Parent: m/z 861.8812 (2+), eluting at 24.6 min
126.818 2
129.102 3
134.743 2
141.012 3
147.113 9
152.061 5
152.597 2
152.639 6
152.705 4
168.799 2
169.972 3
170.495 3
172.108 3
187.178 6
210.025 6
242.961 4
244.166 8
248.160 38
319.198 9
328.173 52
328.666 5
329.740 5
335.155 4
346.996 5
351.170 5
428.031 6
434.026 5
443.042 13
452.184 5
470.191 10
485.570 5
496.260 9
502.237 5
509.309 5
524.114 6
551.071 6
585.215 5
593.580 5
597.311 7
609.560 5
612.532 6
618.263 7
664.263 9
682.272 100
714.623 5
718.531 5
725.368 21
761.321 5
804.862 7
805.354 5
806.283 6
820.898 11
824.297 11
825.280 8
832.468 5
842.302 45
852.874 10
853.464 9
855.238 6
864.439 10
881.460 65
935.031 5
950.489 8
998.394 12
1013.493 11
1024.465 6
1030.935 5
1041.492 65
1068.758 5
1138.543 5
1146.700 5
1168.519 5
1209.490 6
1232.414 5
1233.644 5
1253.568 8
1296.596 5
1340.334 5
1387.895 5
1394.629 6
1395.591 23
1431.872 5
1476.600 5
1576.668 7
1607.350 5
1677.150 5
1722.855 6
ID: NGRPATQGVC[Carbamidomethyl]PDC[Trioxidation]ATK (fairly high)
Formula: C66H111N23O27S2
Cleavages seen: 12 of 15
Protein match: DUF5679 domain-containing protein (C1G86_1334, A0A142VBG2)
Species: Dehalococcoides mccartyi
Order taken from the database: G2-R3, P4-A5, G8-V9
Fragment matches: [(129.102, "y1-18"), (147.113, "y1"), (248.160, "y2"), (319.198, "y3"), (328.173, "b3"), (452.184, "y4-18"), (470.191, "y4"), (496.260, "b5"), (524.114, "int. C[Carbamidomethyl]PDC[Trioxidation]"), (585.215, "y5"), (597.311, "b6"), (664.263, "y6-18"), (682.272, "y6"), (725.368, "b7"), (804.862, "y15^2+"), (824.297, "y7-18"), (825.280, "y7-17"), (842.302, "y7"), (852.874, "precursor-18^2+"), (853.464, "a9"), (864.439, "b9-17"), (881.460, "b9"), (998.394, "y9"), (1013.493, "a10"), (1024.465, "b10-17"), (1041.492, "b10"), (1138.543, "b11"), (1209.490, "y11-18"), (1253.568, "b12"), (1395.591, "y13")]

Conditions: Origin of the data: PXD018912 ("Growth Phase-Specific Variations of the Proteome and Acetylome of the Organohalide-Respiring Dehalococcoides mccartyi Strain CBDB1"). organism=Dehalococcoides mccartyi CBDB1. Sample conditions: strain: CBDB1; material: cells; medium: carbonate-buffered synthetic medium with acetate, hydrogen and 1,2,3-trichlorobenzene. Peptides were generated by digestion with trypsin.